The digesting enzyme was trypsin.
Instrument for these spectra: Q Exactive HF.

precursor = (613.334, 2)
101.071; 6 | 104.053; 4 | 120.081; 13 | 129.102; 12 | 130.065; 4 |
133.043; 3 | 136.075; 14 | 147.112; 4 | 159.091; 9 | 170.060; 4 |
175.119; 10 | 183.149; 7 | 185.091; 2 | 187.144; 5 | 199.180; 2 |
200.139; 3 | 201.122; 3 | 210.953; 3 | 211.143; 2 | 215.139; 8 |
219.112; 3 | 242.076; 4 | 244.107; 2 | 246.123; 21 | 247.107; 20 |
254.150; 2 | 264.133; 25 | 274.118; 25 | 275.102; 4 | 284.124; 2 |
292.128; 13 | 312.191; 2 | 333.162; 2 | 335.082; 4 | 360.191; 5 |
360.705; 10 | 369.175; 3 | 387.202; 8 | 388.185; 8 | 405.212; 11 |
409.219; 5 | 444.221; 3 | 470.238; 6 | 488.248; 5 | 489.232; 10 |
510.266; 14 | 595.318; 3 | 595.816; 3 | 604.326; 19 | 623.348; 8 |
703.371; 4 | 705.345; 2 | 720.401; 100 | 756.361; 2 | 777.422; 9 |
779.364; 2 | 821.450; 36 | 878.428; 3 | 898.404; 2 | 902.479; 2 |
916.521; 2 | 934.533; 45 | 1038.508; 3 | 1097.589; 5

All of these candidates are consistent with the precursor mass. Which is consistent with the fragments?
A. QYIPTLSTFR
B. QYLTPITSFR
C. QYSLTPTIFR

QYLTPITSFR, choice B. The b and y ion matches total 8 for A, 11 for B and 4 for C.

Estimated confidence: 99%
Fragment ions: y1 = 175.119; y3 = 409.219; y4 = 510.266; y5 = 623.348; y6 = 720.401; y6^2 = 360.705; y7 = 821.450; y8 = 934.533; y9 = 1097.589; b2 = 292.128; b3 = 405.212; y6-17 = 703.371; y8-18 = 916.521; b2-18 = 274.118; b2-17 = 275.102; b3-18 = 387.202; b3-17 = 388.185; b4-18 = 488.248; b4-17 = 489.232; a1 = 101.071; a2 = 264.133; precursor-18^2 = 604.326; int(PI-28) = 183.149; int(LT-28) = 187.144; int(PI) = 211.143; int(LT) = 215.139; int(LTP) = 312.191; immonium F = 120.081; immonium Y = 136.075